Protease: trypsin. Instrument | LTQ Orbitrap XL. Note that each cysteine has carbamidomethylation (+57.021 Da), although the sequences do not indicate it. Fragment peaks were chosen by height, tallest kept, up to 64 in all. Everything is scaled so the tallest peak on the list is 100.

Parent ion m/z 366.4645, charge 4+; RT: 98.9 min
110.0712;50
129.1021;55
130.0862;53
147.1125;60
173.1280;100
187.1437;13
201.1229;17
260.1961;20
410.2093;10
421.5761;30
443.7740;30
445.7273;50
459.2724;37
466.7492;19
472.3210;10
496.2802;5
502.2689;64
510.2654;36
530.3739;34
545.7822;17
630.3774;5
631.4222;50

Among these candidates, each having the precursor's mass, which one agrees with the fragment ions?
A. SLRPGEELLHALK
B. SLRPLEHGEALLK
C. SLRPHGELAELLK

The answer is B, SLRPLEHGEALLK. b and y ion matches: 5 for A, 9 for B and 7 for C.

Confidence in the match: secure
Annotated peaks:
- 110.07: imm H
- 129.10: y(1)-H2O
- 130.09: y(1)-NH3
- 147.11: y(1)
- 173.13: a(2)
- 187.14: y(3)^2
- 201.12: b(2)
- 260.20: y(2)
- 421.58: y(11)^3
- 459.27: y(12)^3
- 496.28: y(9)-H2O^2
- 510.27: b(9)^2
- 545.78: b(10)^2
- 630.38: y(6)